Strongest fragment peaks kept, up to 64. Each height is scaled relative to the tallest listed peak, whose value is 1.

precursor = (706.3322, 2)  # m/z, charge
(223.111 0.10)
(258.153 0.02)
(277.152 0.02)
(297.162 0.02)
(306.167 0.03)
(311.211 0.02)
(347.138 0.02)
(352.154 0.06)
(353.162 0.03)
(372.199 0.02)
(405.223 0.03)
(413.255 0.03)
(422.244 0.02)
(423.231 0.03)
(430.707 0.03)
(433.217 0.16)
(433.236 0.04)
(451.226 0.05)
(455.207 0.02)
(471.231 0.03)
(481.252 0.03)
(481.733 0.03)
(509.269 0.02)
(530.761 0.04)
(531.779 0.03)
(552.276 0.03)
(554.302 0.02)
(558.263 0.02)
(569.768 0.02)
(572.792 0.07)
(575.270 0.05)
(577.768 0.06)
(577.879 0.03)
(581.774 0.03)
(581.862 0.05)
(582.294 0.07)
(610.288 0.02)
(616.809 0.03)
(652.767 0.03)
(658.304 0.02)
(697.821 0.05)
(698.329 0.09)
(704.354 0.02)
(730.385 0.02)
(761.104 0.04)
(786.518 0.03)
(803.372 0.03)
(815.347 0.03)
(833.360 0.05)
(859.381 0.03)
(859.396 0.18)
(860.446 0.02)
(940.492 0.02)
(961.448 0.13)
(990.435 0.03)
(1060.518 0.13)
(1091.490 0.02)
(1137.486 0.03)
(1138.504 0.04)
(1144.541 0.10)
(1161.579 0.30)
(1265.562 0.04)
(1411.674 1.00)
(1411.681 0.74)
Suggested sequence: SYTVTGVEMFQK, carrying a sodium ion in place of a proton (+21.982 Da) at an undetermined site
Certainty: 0.90
Observed mass: 1410.650 Da
What each peak is:
422.244  y_3
803.372  y_6
430.707  y_7(2+)
961.448  y_8
1060.518  y_9
530.761  y_9(2+)
1161.579  y_10
352.154  b_3
451.226  b_4
552.276  b_5
859.381  b_8
990.435  b_9
1137.486  b_10
1265.562  b_11
258.153  y_2-NH3
405.223  y_3-NH3
1144.541  y_10-NH3
433.217  b_4-H2O
223.111  a_2
423.231  a_4
697.821  p-NH3(2+)
1411.674  p

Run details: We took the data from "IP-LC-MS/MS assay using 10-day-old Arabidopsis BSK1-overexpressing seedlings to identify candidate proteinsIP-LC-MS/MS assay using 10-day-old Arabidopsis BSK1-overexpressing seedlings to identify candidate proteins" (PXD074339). Sample: Arabidopsis thaliana. Sample details: material: seedlings; time: 10 days; extract: anti-GFP immunoprecipitation. The proteins were cleaved with trypsin. Note that the data were acquired on timsTOF Pro with CID fragmentation.